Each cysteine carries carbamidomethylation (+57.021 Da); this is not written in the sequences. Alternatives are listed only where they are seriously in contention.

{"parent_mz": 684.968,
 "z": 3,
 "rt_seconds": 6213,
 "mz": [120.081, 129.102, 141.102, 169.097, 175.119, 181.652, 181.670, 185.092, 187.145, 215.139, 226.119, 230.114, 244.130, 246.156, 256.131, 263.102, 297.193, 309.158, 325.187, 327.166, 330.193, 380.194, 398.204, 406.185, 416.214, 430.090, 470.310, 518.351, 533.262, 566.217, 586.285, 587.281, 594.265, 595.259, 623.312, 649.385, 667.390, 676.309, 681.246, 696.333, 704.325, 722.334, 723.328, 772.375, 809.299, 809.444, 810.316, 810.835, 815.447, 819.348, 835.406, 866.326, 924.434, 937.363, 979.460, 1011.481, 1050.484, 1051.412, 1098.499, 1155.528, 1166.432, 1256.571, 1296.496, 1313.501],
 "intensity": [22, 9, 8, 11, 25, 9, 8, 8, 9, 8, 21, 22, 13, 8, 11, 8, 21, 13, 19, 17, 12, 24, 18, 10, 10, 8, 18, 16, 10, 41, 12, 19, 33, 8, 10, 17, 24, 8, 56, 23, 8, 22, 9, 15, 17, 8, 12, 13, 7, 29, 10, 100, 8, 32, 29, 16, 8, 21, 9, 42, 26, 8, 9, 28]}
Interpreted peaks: 175.12 [y1 +R]; 246.16 [y2 +A]; 406.19 [y3 +C]; 566.22 [y4 +C]; 681.25 [y5 +D]; 809.30 [y6 +Q]; 866.33 [y7 +G]; 937.36 [y8 +A]; 1051.41 [y9 +N]; 1166.43 [y10 +D]; 1313.50 [y11 +F]; 819.35 [y15^2]; 244.13 [b3 +AAT]; 416.21 [b5 +TA]; 810.84 [y15-NH3^2]; 226.12 [b3-H2O]; 327.17 [b4-H2O]; 398.20 [b5-H2O]; 623.31 [b8-H2O]; 141.10 [internal-AP-CO]; 169.10 [internal-AP]; 263.10 [internal-FD]; 325.19 [internal-PAGV]; 587.28 [internal-PAGVFD]; 120.08 [Imm-F]
Putative IDs:
1. AATTAPAGVFDNAGQDCCAR (prob. 99%)
Explained intensity: 51% | Bond coverage: 13 of 19 | Protein: Putative succinate-semialdehyde dehydrogenase [NADP(+)] 2 (aldC, O33340) | Residues: 247-266 | Species: Mycobacterium tuberculosis | Order taken from the database: A1-T3, T4-A5, P6-V9

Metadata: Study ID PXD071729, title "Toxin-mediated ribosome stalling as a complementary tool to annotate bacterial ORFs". Species sampled: Mycobacterium tuberculosis H37Rv. The proteins underwent trypsin digestion. Instrument | Orbitrap Eclipse.